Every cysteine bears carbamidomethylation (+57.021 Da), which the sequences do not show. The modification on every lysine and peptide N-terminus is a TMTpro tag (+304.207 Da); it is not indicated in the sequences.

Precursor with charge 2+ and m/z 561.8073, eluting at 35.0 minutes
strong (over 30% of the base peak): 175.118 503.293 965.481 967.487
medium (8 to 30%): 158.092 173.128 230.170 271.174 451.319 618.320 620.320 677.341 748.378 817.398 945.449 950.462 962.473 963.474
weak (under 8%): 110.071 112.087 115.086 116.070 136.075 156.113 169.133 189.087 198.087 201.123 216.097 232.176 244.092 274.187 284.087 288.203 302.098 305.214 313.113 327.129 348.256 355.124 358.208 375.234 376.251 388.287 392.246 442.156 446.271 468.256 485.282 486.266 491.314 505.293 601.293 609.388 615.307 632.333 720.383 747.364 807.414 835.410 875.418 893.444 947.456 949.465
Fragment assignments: y1 +R 175.12, y2 +L 288.20, y3 +S 375.23, y4 +A 446.27, y5 +G 503.29, y6 +D 618.32, y7 +E 747.36, b1 +A 376.25, b2 +E 505.29, b3 +D 620.32, b4 +G 677.34, b5 +A 748.38, b6 +S 835.41, y1-NH3 158.09, y2-NH3 271.17, y3-NH3 358.21, y5-H2O 485.28, y5-NH3 486.27, y6-NH3 601.29, b6-H2O 817.40, a1 348.26, a5 720.38, a6 807.41, int. SL-CO 173.13, int. GAS-H2O 198.09, int. SL 201.12, int. GAS 216.10, int. DGA 244.09, int. EDG-H2O 284.09, int. EDG 302.10, imm(R-NH3) 112.09, tag ion 305.21
Sequence: AEDGASLR, 0.99
Formula: C40[13C]7H80N12[15N]2O17
Bond coverage: 7 of 7
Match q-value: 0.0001
Source protein: Deoxyuridine 5'-triphosphate nucleotidohydrolase (Dut, Q9CQ43)
Protein's organism: Mus musculus
Precursor neutral mass: 1121.600 Da
Residues the ladder does not order: none

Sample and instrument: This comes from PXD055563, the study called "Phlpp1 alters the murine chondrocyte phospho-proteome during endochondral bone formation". Organism(s): Mus musculus. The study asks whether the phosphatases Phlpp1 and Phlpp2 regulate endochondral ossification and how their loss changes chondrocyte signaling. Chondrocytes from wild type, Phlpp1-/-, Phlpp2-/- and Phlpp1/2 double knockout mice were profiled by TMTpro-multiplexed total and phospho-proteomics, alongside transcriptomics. Sample details: material: chondrocytes; extract: total protein (unenriched); fraction: 10. Protein cleavage by trypsin. For these measurements the instrument was Orbitrap Fusion Lumos.